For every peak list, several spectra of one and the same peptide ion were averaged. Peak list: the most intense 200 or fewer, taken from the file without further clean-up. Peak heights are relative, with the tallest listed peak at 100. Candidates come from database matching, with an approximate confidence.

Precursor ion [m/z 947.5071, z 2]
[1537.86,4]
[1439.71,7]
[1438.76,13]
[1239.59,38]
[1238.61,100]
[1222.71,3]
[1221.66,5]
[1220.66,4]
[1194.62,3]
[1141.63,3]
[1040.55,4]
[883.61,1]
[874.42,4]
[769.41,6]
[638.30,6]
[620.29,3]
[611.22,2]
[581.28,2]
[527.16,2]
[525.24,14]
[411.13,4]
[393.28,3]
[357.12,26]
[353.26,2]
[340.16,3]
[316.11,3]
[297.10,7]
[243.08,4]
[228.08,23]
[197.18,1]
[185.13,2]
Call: NIEVSIPTGTIFGIYNR
Chance of being right: 0.90
Alternatives: none close
PTMs: none
Molecular formula: C86H136N22O26
Explained intensity: 87%
Residues whose order the peaks leave open: N1-I2, S5-I6, G9-I11, F12-R17
Assignments:
228.08  b2
340.16  b3-NH3
357.12  b3
525.24  b5-H2O
620.29  y11^2
638.30  b6-H2O
769.41  y6
1040.55  y9
1141.63  y10
1220.66  y11-H2O
1221.66  y11-NH3
1222.71  y11-NH3 iso1
1238.61  y11
1239.59  y11 iso1
1438.76  y13
1439.71  y13 iso1
1537.86  y14

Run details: This one is from Zea mays. Ion dissociation was performed by HCD. Fragment masses are of low resolution, good to about 0.5 m/z.